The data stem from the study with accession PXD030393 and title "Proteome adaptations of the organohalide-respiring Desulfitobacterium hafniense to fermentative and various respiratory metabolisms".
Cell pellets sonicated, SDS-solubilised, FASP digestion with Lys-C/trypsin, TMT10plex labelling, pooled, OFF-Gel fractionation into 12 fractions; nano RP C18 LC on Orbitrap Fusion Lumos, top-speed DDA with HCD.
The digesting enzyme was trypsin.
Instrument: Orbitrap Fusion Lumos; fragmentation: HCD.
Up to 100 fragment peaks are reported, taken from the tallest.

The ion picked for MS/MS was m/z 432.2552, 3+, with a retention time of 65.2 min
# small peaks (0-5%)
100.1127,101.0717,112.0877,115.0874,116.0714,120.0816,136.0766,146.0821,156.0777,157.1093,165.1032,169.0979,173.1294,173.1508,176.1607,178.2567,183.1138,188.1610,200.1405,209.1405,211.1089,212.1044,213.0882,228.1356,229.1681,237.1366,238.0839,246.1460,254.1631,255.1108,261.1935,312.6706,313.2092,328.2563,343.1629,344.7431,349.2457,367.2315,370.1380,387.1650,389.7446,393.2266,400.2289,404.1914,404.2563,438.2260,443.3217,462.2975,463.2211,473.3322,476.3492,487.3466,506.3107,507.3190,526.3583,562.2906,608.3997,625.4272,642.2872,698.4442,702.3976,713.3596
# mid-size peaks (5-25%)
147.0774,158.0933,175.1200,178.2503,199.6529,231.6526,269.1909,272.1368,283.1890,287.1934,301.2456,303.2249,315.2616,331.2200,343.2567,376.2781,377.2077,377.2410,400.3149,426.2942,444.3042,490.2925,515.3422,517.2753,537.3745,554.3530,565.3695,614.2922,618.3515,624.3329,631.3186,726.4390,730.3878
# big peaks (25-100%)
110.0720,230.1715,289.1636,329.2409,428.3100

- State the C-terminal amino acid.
  R (arginine).

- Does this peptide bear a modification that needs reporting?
  Yes. Present: a TMT 6/10/11-plex tag on the N-terminus.

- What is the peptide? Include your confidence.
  {"[TMT6plex]-VVHVNLDNR": "99%"}

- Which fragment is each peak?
  110.07	immonium H
112.09	immonium R-17
157.11	y1-18
158.09	y1-17
175.12	y1
200.14	internal NL-28
209.14	internal VH-28
228.14	internal NL
230.17	intact tag
237.14	internal VH
272.14	y2-17
283.19	b3^2
289.16	y2
301.25	a1
329.24	b1
343.16	internal NLD
387.17	y3-17
389.74	b5^2
400.31	a2
404.19	y3
428.31	b2
517.28	y4
537.37	a3
565.37	b3
614.29	y5-17
631.32	y5
713.36	y6-17
730.39	y6

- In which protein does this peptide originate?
  Acetolactate synthase (Dhaf_1175, B8G118), residues 318 to 326.

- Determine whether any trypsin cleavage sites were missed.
  The peptide contains none.